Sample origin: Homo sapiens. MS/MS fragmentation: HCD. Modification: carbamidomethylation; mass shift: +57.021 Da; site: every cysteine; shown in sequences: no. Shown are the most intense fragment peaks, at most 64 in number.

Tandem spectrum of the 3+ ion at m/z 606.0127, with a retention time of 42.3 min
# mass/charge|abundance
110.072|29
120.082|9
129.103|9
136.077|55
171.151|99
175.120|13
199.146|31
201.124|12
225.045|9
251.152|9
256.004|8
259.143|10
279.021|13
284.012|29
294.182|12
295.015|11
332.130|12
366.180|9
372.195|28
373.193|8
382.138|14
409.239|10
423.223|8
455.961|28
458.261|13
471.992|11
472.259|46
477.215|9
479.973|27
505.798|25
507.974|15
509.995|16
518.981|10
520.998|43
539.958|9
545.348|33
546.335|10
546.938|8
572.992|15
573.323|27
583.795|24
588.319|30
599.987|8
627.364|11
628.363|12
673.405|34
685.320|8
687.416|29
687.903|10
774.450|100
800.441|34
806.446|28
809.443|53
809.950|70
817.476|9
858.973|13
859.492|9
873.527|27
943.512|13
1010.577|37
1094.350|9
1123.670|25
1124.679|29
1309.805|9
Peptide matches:
  VVEDHILHVTQGLVTR (0.99)
PTMs: none; Theoretical neutral mass: 1815.0003 Da; Precursor mass error: +8.8 ppm; Bonds covered: 10 of 15; Protein: Exocyst complex component 6 (EXOC6, Q8TAG9); Neutral mass: 1815.016 Da; Order not shown by the fragments: E3-D4, H5-I6, G12-T15
Fragment matches: 774.450 y7+, 171.151 a2+, 809.950 y14++ isotope, 809.443 y14++, 472.259 b8++, 1010.577 y9+, 673.405 y6+, 800.441 y14-H2O++, 545.348 y5+, 199.146 b2+, 110.072 imm(H), 687.416 y12++, 1124.679 y10+ isotope, 806.446 b7+, 873.527 y8+, 573.323 y15+++ isotope, 1123.670 y10+, 505.798 y9++, 572.992 y15+++, 382.138 internal-EDH, 858.973 y15++, 175.120 y1+, 943.512 b8+, 201.124 internal-VT, 259.143 y2-NH3+, 251.152 internal-HI, 366.180 internal-DHI